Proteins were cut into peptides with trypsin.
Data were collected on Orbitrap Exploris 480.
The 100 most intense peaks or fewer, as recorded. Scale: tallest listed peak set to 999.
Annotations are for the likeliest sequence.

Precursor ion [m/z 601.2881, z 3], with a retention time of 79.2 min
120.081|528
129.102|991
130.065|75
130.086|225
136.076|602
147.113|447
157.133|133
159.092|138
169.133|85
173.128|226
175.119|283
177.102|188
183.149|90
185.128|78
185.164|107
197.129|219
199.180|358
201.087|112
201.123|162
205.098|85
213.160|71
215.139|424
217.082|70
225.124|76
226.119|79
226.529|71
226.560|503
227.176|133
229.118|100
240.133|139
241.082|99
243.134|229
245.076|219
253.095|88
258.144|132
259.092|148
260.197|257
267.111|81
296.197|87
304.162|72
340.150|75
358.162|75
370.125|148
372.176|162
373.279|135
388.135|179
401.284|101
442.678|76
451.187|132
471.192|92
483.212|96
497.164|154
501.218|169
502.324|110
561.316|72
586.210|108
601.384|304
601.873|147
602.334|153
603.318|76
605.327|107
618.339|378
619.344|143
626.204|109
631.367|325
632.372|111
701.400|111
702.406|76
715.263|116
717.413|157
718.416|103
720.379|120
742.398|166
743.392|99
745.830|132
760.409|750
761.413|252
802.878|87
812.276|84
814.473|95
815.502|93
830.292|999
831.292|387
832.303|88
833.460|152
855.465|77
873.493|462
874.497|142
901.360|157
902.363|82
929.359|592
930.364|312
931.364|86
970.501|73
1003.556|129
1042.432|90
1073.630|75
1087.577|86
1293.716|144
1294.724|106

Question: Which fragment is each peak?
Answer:
mz,ion
147.113,y(1) +K
260.197,y(2) +L
373.279,y(3) +L
502.324,y(4) +E
631.367,y(5) +E
760.409,y(6) +E
873.493,y(7) +L
1087.577,y(9) +DV
205.098,b(2) +GF
471.192,b(4) +EH
715.263,b(6) +DE
830.292,b(7) +D
929.359,b(8) +V
1042.432,b(9) +L
129.102,y(1)-18
130.086,y(1)-17
742.398,y(6)-18
855.465,y(7)-18
812.276,b(7)-18
177.102,a(2)
901.360,a(8)
370.125,internal EEE-18
372.176,internal LEE
388.135,internal EEE
497.164,internal HDED
501.218,internal LEEE
120.081,immonium F
632.372,y(5) 13C
761.413,y(6) 13C
831.292,b(7) 13C
874.497,y(7) 13C
902.363,a(8) 13C
930.364,b(8) 13C
931.364,b(8) 13C2

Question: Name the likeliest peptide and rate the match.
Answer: GFEHDEDVLEEELLK
Reliability: high, 99%
Competing matches: none close

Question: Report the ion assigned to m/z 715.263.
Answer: m/z 715.263, ion b(6), the first 6 residues (GFEHDE), charge 1+.

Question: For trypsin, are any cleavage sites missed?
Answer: Zero.

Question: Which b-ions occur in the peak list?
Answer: b2, b4, b6, b7, b8 and b9.